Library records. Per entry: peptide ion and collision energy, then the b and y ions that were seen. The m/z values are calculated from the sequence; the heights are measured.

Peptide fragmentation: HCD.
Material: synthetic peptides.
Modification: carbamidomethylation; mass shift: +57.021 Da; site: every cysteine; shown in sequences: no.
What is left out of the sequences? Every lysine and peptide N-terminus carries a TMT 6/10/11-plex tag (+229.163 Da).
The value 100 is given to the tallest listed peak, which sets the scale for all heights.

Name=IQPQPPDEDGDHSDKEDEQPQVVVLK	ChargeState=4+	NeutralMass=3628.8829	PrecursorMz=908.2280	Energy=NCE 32
	343.254 22.00 [b1]
	344.252 2.00 [y4^2]
	376.276 54.98 [y1]
	471.313 54.00 [b2]
	489.360 79.00 [y2]
	506.342 20.00 [y7^2]
	568.366 2.00 [b3]
	588.428 93.99 [y3]
	687.497 100.00 [y4]
	696.424 64.01 [b4]
	706.688 3.00 [b15^3]
	737.079 2.00 [y15^3]
	749.703 7.00 [b16^3]
	779.870 8.00 [b12^2]
	786.565 48.00 [y5]
	788.045 32.01 [b17^3]
	794.429 3.00 [y17^3]
	823.386 6.00 [b13^2]
	831.059 26.00 [b18^3]
	873.745 99.02 [b19^3]
	880.900 8.00 [b14^2]
	906.096 18.01 [b20^3]
	914.624 10.00 [y6]
	935.556 6.00 [y12^2]
	948.782 77.98 [b21^3]
	978.829 17.00 [y22^3]
	981.805 38.99 [b22^3]
	993.070 4.00 [y13^2]
	1005.557 14.00 [b7]
	1011.676 41.99 [y7]
	1014.828 14.00 [b23^3]
	1036.586 10.00 [y14^2]
	1047.851 5.00 [b24^3]
	1059.529 2.00 [b15^2]
	1105.115 6.00 [y15^2]
	1124.050 3.00 [b16^2]
	1134.599 7.00 [b8]
	1139.735 2.00 [y8]
	1181.564 12.00 [b17^2]
	1191.139 4.00 [y17^2]
	1246.085 17.00 [b18^2]
	1249.626 17.00 [b9]
	1268.778 5.00 [y9]
	1310.114 40.99 [b19^2]
	1419.214 4.00 [y21^2]
	1421.675 12.00 [b11]
	1422.670 10.00 [b21^2]
	1467.740 3.00 [y22^2]

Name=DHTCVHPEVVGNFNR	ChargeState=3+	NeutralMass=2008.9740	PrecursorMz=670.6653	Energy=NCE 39
	175.119 18.01 [y1]
	241.632 3.00 [b2^2]
	289.162 3.00 [y2]
	292.156 7.00 [b3^2]
	345.197 20.00 [b1]
	372.171 31.01 [b4^2]
	421.705 7.00 [b5^2]
	436.230 4.00 [y3]
	482.256 23.00 [b2]
	490.234 15.00 [b6^2]
	516.267 4.00 [y9^2]
	538.761 2.00 [b7^2]
	550.273 4.00 [y4]
	583.304 21.00 [b3]
	584.797 3.00 [y10^2]
	603.282 15.00 [b8^2]
	607.295 32.01 [y5]
	652.816 5.00 [b9^2]
	702.351 2.00 [b10^2]
	706.363 33.01 [y6]
	730.861 1.00 [b11^2]
	743.334 56.98 [b4]
	787.883 4.00 [b12^2]
	805.432 38.99 [y7]
	833.399 1.00 [y14^2]
	842.403 42.99 [b5]
	918.438 2.00 [b14^2]
	934.474 23.00 [y8]
	979.462 11.00 [b6]
	1031.527 100.00 [y9]
	1168.586 8.00 [y10]
	1267.654 2.00 [y11]

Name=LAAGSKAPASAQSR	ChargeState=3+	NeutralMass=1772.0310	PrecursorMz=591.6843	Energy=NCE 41
	175.119 87.01 [y1]
	262.151 11.00 [y2]
	343.254 54.98 [b1]
	390.210 5.00 [y3]
	414.291 39.99 [b2]
	461.247 8.00 [y4]
	485.328 18.01 [b3]
	493.824 60.01 [b6^2]
	529.342 72.02 [b7^2]
	542.350 13.00 [b4]
	548.279 12.00 [y5]
	572.835 7.00 [y9^2]
	613.387 28.00 [b9^2]
	616.351 6.00 [y10^2]
	619.316 10.00 [y6]
	629.382 7.00 [b5]
	644.862 23.00 [y11^2]
	656.903 36.01 [b10^2]
	680.381 36.01 [y12^2]
	692.422 28.00 [b11^2]
	715.899 68.02 [y13^2]
	716.369 100.00 [y7]
	756.451 16.00 [b12^2]
	787.406 32.01 [y8]
	799.967 24.00 [b13^2]
	1288.717 8.00 [y11]
	1430.791 5.00 [y13]

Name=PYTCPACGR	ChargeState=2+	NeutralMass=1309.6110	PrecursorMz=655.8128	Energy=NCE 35
	175.119 100.00 [y1]
	232.140 14.00 [y2]
	392.171 5.00 [y3]
	490.286 16.00 [b2]
	560.261 25.00 [y5]
	591.334 26.00 [b3]
	720.292 18.99 [y6]
	751.365 58.01 [b4]
	821.339 21.00 [y7]
	919.455 24.00 [b6]
	984.403 13.00 [y8]
	1079.485 9.00 [b7]
	1136.507 18.01 [b8]

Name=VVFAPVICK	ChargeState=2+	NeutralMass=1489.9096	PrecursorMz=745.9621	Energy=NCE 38
	329.239 100.00 [b1]
	376.276 27.00 [y1]
	423.259 2.00 [y5^2]
	428.307 79.00 [b2]
	536.306 52.00 [y2]
	575.375 73.00 [b3]
	646.413 68.02 [b4]
	649.390 35.01 [y3]
	743.465 5.00 [b5]
	748.459 5.00 [y4]
	842.534 15.00 [b6]
	845.512 93.99 [y5]
	916.549 29.00 [y6]
	955.618 8.00 [b7]
	1063.617 25.00 [y7]
	1115.648 2.00 [b8]
	1162.686 23.00 [y8]

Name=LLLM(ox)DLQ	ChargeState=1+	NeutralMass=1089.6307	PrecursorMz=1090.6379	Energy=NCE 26
	343.254 22.00 [b1]
	456.338 47.00 [b2]
	522.223 2.00 [y4]
	569.422 64.01 [b3]
	635.307 3.00 [y5]
	716.458 29.00 [b4]
	748.391 7.00 [y6]
	831.485 100.00 [b5]
	944.569 100.00 [b6]

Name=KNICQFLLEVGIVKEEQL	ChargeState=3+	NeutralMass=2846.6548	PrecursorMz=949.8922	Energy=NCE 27
	260.160 5.88 [y2]
	518.246 2.94 [y4]
	551.826 8.83 [b5^2]
	572.842 2.94 [y8^2]
	622.377 5.88 [y9^2]
	625.360 20.59 [b6^2]
	681.902 55.86 [b7^2]
	738.444 50.00 [b8^2]
	802.965 100.00 [b9^2]
	852.500 88.23 [b10^2]
	875.504 26.46 [y5]
	881.010 52.93 [b11^2]
	937.552 35.30 [b12^2]
	974.572 29.42 [y6]
	987.087 20.59 [b13^2]
	1087.656 11.77 [y7]
	1144.677 44.12 [y8]
	1165.715 8.83 [b14^2]
	1230.237 2.94 [b15^2]
	1243.746 14.71 [y9]
	1294.758 5.88 [b16^2]
	1372.788 11.77 [y10]
	1485.873 5.88 [y11]